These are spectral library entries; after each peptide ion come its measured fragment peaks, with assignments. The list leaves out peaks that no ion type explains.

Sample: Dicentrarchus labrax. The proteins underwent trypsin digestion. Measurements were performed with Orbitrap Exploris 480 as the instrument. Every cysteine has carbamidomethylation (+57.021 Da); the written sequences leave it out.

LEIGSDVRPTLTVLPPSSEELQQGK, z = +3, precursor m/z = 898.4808
129.102 | 8% <y1-H2O>
147.113 | 5% <y1>
204.134 | 5% <y2>
215.138 | 13% <a2>
243.134 | 27% <b2>
332.193 | 4% <y3>
356.217 | 5% <b3>
551.772 | 10% <y10²⁺>
573.337 | 4% <y5>
591.786 | 4% <y11-NH3²⁺>
600.298 | 100% <y11²⁺>
627.263 | 4% <internal PPSSEE>
632.848 | 20% <b12-H2O²⁺>
641.854 | 10% <b12²⁺>
682.387 | 6% <b13-H2O²⁺>
870.469 | 6% <b8>
918.450 | 4% <y8>
1005.488 | 6% <y9>
1102.536 | 26% <y10>
1169.608 | 6% <y22²⁺>
1199.590 | 95% <y11>
1264.687 | 7% <b12-H2O>
1282.700 | 9% <b12>
1381.770 | 22% <b13>
1494.854 | 43% <b14>
How sure: 99%

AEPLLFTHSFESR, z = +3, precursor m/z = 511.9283
120.081 | 100% <imm(F)>
173.092 | 35% <a2>
175.119 | 10% <y1>
201.087 | 14% <b2>
381.681 | 8% <y6²⁺>
393.211 | 16% <b4-H2O>
445.235 | 13% <y11³⁺>
505.740 | 8% <y8²⁺>
506.296 | 7% <b5-H2O>
562.280 | 20% <y9²⁺>
618.820 | 13% <y10²⁺>
625.295 | 17% <y5>
667.347 | 13% <y11²⁺>
762.354 | 13% <y6>
863.401 | 14% <y7>
1010.465 | 13% <y8>
How sure: 99%

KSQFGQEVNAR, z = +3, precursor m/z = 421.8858
120.081 | 100% <imm(F)>
158.093 | 15% <y1-NH3>
175.119 | 55% <y1>
246.157 | 18% <y2>
343.172 | 14% <y3-NH3>
344.193 | 28% <b3>
360.199 | 93% <y3>
459.268 | 70% <y4>
548.286 | 19% <b5>
570.299 | 13% <y5-H2O>
588.310 | 64% <y5>
676.341 | 14% <b6>
699.344 | 11% <y6-NH3>
788.365 | 10% <b7-NH3>
805.386 | 17% <b7>
How sure: 99%

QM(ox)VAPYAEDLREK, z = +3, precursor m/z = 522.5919
129.102 | 52% <y1-H2O>
130.086 | 18% <y1-NH3>
136.076 | 51% <imm(Y)>
147.112 | 21% <y1>
169.097 | 9% <internal AP>
233.128 | 34% <internal PY-CO>
258.091 | 10% <b2-H2O>
259.074 | 50% <b2-NH3>
261.123 | 15% <internal PY>
273.175 | 15% <y4²⁺>
332.160 | 9% <internal APY>
358.143 | 34% <b3-NH3>
428.196 | 42% <b4-H2O>
430.727 | 13% <y7²⁺>
432.255 | 9% <y3>
446.206 | 18% <b4>
516.590 | 17% <prec-H2O³⁺>
516.923 | 20% <prec-H2O³⁺ 13C>
545.340 | 38% <y4>
560.785 | 100% <y9²⁺>
596.304 | 32% <y10²⁺>
645.837 | 11% <y11²⁺>
660.369 | 36% <y5>
688.311 | 20% <b6-H2O>
771.395 | 11% <y6-H2O>
789.410 | 42% <y6>
860.448 | 69% <y7>
1023.516 | 30% <y8>
1120.562 | 12% <y9>
How sure: 99%

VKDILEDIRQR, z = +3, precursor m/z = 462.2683
175.119 | 34% <y1>
286.685 | 66% <y4²⁺>
344.197 | 5% <y5²⁺>
429.246 | 7% <y10³⁺>
465.262 | 12% <y7²⁺>
521.804 | 26% <y8²⁺>
579.317 | 100% <y9²⁺>
643.365 | 28% <y10²⁺>
670.359 | 5% <y5-NH3>
799.407 | 5% <y6-NH3>
How sure: 99%

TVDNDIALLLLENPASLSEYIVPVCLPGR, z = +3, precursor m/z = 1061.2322
136.075 | 3% <imm(Y)>
169.134 | 2% <internal VP-CO>
173.128 | 6% <a2>
197.128 | 2% <internal VP>
201.123 | 4% <b2>
238.119 | 5% <internal PAS-H2O>
256.130 | 2% <internal PAS>
329.193 | 13% <y3>
345.103 | 3% <internal DND>
380.144 | 2% <internal SEY>
399.718 | 7% <y7²⁺>
442.277 | 4% <y4>
449.254 | 2% <y8²⁺>
458.190 | 2% <internal DNDI>
527.207 | 2% <b5-H2O>
545.219 | 5% <b5>
602.307 | 7% <y5>
658.304 | 3% <b6>
701.369 | 3% <y6>
711.329 | 5% <b7-H2O>
729.342 | 3% <b7>
781.405 | 2% <y7-NH3>
798.428 | 100% <y7>
824.415 | 8% <b8-H2O>
842.425 | 7% <b8>
879.467 | 2% <y16²⁺>
897.496 | 38% <y8>
937.497 | 8% <b9-H2O>
955.509 | 9% <b9>
1010.580 | 19% <y9>
1050.582 | 5% <b10-H2O>
1068.591 | 8% <b10>
1173.643 | 17% <y10>
1181.676 | 3% <b11>
1302.688 | 8% <y11>
1310.710 | 2% <b12>
1389.720 | 17% <y12>
1424.756 | 2% <b13>
1502.800 | 3% <y13>
1589.840 | 4% <y14>
1757.922 | 3% <y16>
How sure: 99%